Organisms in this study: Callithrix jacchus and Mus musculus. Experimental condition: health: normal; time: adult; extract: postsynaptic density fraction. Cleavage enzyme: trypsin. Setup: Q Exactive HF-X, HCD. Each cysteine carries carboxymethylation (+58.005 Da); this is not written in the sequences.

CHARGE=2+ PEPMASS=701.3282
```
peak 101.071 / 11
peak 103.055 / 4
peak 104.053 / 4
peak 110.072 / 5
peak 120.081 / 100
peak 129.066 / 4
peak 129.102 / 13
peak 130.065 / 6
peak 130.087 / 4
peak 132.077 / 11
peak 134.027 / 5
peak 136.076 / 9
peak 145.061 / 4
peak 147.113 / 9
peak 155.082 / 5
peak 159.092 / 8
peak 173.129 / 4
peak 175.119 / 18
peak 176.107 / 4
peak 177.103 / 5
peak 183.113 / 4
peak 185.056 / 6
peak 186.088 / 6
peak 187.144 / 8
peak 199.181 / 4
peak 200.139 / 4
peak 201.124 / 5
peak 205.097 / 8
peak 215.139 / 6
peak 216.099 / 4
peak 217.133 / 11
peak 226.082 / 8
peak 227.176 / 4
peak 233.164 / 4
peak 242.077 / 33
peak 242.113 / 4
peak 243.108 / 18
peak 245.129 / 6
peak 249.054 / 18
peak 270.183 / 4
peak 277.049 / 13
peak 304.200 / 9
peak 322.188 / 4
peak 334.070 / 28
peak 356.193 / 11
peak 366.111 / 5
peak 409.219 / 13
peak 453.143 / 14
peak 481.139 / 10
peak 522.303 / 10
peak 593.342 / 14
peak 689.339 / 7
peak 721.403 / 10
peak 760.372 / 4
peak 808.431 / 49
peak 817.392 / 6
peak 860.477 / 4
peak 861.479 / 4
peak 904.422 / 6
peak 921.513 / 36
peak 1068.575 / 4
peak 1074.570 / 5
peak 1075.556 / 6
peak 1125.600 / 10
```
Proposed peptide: DCGFLSQALSFR
Probability: 99%
Runners-up: none close
PTMs: only the fixed ones
Share of listed intensity explained: 58%
Bond coverage: 10 of 11
Source protein: Disks large homolog 4 (DLG4, F6Z588)
Position in protein: 487-498
Observed mass: 1400.642 Da
Order not shown by the fragments: D1-C2
Peaks accounted for:
Imm-Q: 101.071
Imm-F: 120.081
int. LS-CO: 173.129
y1: 175.119
int. GF-CO: 177.103
int. LS-H2O: 183.113
int. LS: 201.124
int. GF: 205.097
int. SQ: 216.099
a2: 249.054
b2: 277.049
y2: 322.188
b3: 334.070
int. CGF: 366.111
y3: 409.219
a4: 453.143
b4: 481.139
y4: 522.303
y5: 593.342
y6: 721.403
y7: 808.431
y8: 921.513
y9: 1068.575
y10: 1125.600